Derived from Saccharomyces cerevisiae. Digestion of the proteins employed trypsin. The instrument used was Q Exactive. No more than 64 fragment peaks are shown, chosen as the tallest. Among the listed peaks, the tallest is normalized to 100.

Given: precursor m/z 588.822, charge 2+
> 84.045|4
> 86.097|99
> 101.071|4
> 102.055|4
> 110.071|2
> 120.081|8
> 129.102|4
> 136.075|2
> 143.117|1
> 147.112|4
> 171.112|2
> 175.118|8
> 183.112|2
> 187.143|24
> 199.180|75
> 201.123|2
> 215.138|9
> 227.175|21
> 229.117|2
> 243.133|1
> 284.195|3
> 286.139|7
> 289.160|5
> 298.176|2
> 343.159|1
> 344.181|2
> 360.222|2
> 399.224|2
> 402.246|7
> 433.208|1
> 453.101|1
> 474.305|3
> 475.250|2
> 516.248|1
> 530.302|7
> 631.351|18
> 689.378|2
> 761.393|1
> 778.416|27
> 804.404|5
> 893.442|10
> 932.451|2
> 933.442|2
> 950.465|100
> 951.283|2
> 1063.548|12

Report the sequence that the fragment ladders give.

From precursor m/z 588.822 and charge 2+, the neutral mass comes to 1175.629 Da.

From the C-terminus, the y series, with water plus one proton (19.018) as its origin:
y1 175.118: +156.100 = R
y2 289.160: +114.042 = N
y3 402.246: +113.086 = L/I
y4 530.302: +128.056 = Q
y5 631.351: +101.049 = T
y6 778.416: +147.065 = F
y7 893.442: +115.026 = D
y8 950.465: +57.023 = G
y9 1063.548: +113.083 = L/I
MH+ exceeds the last y ion by 113.09, corresponding to L/I

b series, N-terminal residue first, counted from a proton (1.007):
b2 227.175: +226.168 = a gap consistent with L/I + L/I
b3 284.195: +57.020 = G
b4 399.224: +115.029 = D

This spectrum was matched to LLGDFTQINR, which has a computed mass of 1175.630 Da. These steps cannot tell L from I.

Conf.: 99%
Annotated peaks: 84.045 is Imm-Q-NH3 | 86.097 is Imm-L/I | 101.071 is Imm-Q | 120.081 is Imm-F | 143.117 is internal LG-CO | 171.112 is internal LG | 175.118 is y1+ | 199.180 is a2+ | 227.175 is b2+ | 284.195 is b3+ | 286.139 is internal LGD | 289.160 is y2+ | 399.224 is b4+ | 402.246 is y3+ | 433.208 is internal LGDF | 530.302 is y4+ | 631.351 is y5+ | 761.393 is y6-NH3+ | 778.416 is y6+ | 893.442 is y7+ | 932.451 is y8-H2O+ | 933.442 is y8-NH3+ | 950.465 is y8+ | 1063.548 is y9+